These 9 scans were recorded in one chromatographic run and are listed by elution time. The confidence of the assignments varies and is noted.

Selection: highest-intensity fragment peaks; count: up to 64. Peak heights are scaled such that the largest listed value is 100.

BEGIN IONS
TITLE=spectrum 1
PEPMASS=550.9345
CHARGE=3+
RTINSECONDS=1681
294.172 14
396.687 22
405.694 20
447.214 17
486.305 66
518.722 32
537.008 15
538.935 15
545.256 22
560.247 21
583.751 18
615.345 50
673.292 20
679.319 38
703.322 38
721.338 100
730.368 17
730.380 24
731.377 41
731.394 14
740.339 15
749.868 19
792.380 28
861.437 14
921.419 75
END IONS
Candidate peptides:
#1 RHPSQDAEDEPTLR [very likely]
PTMs: none
Theoretical neutral mass: 1649.7758 Da
What each peak is: 721.34: b(6) | 921.42: b(8) | 486.31: y(4) | 615.35: y(5) | 679.32: y(12)++ | 703.32: b(6)-H2O | 518.72: b(9)++ | 792.38: b(7) | 396.69: b(7)++ | 545.26: parent-NH3+++ | 673.29: b(12)-H2O++ | 730.37: y(6) | 294.17: b(2)

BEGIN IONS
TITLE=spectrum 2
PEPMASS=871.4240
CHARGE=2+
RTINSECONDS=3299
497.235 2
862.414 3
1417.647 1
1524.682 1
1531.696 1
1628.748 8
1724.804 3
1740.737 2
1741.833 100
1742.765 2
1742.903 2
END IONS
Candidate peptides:
#1 LPNGDWGFAHTAEQAK [very likely]
PTMs: none
Theoretical neutral mass: 1740.8220 Da
What each peak is: 1741.83: parent | 1628.75: y(15) | 862.41: parent-H2O++ | 497.24: b(5) | 1524.68: b(14) | 1417.65: y(13) | 1531.70: y(14)

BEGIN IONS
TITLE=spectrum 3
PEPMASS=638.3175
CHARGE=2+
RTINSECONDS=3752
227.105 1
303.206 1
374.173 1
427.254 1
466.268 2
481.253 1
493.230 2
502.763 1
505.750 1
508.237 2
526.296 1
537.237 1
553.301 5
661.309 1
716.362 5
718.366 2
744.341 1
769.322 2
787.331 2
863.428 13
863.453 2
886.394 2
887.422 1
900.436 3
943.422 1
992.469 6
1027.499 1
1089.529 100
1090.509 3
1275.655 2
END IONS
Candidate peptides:
#1 SVPEFYSYVGK [near certain]
PTMs: none
Theoretical neutral mass: 1274.6183 Da
What each peak is: 1089.53: y(9) | 863.43: y(7) | 992.47: y(8) | 553.30: y(5) | 716.36: y(6) | 787.33: int(PEFYSY) | 466.27: y(4) | 374.17: int(PEF) | 227.11: int(PE) | 303.21: y(3) | 537.24: int(PEFY)

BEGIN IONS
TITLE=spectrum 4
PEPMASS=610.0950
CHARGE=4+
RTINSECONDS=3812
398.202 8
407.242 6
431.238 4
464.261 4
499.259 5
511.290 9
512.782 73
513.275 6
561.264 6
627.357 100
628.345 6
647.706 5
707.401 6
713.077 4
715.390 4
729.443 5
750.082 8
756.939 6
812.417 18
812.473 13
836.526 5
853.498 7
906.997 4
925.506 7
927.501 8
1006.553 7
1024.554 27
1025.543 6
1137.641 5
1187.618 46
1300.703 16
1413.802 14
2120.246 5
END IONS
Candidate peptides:
#1 TAEPVKGEIVLLYPDGKPVANAR [very likely]
PTMs: none
Theoretical neutral mass: 2436.3377 Da
What each peak is: 627.36: y(6) | 512.78: b(10)++ | 1187.62: y(11) | 1024.55: b(10) | 812.42: b(8) | 1300.70: y(12) | 1413.80: b(13) | 812.47: y(8) | 511.29: int(PVKGE) | 398.20: b(8)-NH3++ | 927.50: y(9) | 1006.55: b(10)-H2O | 925.51: b(9) | 707.40: b(13)++ | 513.28: y(5)-NH3 | 756.94: y(14)++ | 1137.64: b(11) | 431.24: y(4) | 464.26: y(9)++

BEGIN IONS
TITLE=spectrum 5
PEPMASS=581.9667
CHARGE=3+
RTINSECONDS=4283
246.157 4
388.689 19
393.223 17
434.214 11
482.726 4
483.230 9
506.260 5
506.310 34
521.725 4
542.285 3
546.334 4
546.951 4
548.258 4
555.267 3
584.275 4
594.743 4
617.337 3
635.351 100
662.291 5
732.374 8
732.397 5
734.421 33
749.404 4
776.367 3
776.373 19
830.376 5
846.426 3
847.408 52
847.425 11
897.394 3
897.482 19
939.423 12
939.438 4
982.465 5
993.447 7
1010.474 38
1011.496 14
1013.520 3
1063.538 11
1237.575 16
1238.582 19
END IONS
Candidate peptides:
#1 APQHANLDYVELFAR [near certain]
PTMs: none
Theoretical neutral mass: 1742.8740 Da
What each peak is: 635.35: y(5) | 847.41: b(8) | 1010.47: b(9) | 506.31: y(4) | 734.42: y(6) | 897.48: y(7) | 1238.58: b(11) | 776.37: b(14)-H2O++ | 393.22: y(3) | 434.21: b(4) | 732.37: b(7) | 993.45: b(9)-NH3 | 830.38: b(8)-NH3 | 246.16: y(2) | 548.26: int(PQHAN) | 617.34: y(5)-H2O | 555.27: b(10)++

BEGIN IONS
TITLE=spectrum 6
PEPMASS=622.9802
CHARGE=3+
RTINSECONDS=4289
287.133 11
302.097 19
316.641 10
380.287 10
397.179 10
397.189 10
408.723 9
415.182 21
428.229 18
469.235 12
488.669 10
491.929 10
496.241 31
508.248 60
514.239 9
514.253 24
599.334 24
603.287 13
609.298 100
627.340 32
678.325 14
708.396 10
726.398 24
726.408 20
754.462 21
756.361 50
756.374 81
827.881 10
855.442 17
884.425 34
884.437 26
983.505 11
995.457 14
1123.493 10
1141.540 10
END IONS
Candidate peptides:
#1 VIEDGIVEQQFTGFER [near certain]
PTMs: none
Theoretical neutral mass: 1865.9159 Da
What each peak is: 609.30: y(5) | 508.25: y(4) | 756.36: y(6) | 884.43: y(7) | 627.34: b(6) | 496.24: b(5)-H2O | 514.25: b(5) | 415.18: int(IEDG) | 726.41: b(7) | 302.10: int(EDG) | 855.44: b(8) | 995.46: y(8)-NH3 | 983.51: b(9) | 287.13: y(2)-NH3 | 708.40: b(7)-H2O | 827.88: y(14)++ | 1141.54: y(9)

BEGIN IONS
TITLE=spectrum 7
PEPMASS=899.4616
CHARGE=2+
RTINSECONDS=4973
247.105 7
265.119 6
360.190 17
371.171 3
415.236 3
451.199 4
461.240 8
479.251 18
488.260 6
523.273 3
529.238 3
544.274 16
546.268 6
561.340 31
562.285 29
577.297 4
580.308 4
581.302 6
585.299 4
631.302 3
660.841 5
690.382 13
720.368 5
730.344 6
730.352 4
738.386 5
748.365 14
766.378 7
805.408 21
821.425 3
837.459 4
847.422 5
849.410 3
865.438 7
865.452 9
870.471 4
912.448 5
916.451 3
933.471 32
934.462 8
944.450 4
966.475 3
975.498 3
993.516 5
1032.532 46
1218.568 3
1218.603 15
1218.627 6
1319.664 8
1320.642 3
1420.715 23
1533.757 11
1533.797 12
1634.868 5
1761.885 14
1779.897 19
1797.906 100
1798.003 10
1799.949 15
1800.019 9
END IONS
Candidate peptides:
#1 YTLTTWVQDEPFAVK [near certain]
PTMs: none
Theoretical neutral mass: 1796.8985 Da
What each peak is: 1797.91: parent | 1032.53: y(9) | 933.47: y(8) | 561.34: y(5) | 562.29: b(5)-H2O | 1420.72: y(12) | 805.41: y(7) | 479.25: b(4) | 360.19: b(3)-H2O | 748.37: b(6)-H2O | 690.38: y(6) | 1533.80: y(13) | 865.45: b(7) | 461.24: b(4)-H2O | 1319.66: y(11) | 766.38: b(6) | 247.11: b(2)-H2O | 265.12: b(2) | 1218.63: y(10) | 1634.87: y(14) | 738.39: a(6) | 993.52: b(8) | 837.46: a(7) | 580.31: b(5) | 529.24: int(WVQD) | 415.24: int(PFAV) | 975.50: b(8)-H2O | 916.45: y(8)-NH3

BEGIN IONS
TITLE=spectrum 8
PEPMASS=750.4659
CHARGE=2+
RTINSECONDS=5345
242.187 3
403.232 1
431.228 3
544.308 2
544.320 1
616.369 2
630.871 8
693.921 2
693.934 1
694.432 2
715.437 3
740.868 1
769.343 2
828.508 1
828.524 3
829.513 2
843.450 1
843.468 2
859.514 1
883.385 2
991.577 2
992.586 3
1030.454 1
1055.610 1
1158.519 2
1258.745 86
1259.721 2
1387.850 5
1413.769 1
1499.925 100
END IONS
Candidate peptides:
#1 LKPGLYLVEALVGK [very likely]
PTMs: none
Theoretical neutral mass: 1498.9123 Da
What each peak is: 1499.93: parent | 1258.75: y(12) | 828.52: y(8) | 242.19: b(2) | 715.44: y(7) | 431.23: int(PGLY) | 693.92: y(13)++ | 616.37: y(6) | 991.58: y(9) | 544.32: y(10)-NH3++

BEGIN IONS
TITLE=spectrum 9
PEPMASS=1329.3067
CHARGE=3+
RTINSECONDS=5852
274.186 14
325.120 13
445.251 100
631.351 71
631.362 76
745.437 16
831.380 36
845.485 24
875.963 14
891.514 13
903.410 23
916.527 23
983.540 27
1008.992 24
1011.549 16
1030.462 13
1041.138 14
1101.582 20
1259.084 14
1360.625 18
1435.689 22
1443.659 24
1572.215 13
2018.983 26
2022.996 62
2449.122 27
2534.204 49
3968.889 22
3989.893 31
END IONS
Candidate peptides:
#1 LC(cam)QVAC(cam)VAAGSPAPAPGDFTSEYVMSAFGQATISVGNVR [toss-up]
What each peak is: 445.25: y(4) | 631.35: y(6) | 831.38: b(7) | 2449.12: b(24) | 845.49: y(8) | 916.53: y(9) | 1435.69: b(15)-H2O | 1101.58: y(11) | 274.19: y(2) | 1030.46: b(10)

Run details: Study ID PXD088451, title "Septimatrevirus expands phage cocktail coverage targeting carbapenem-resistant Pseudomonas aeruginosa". The proteins had been digested by trypsin. Spectra from timsTOF HT.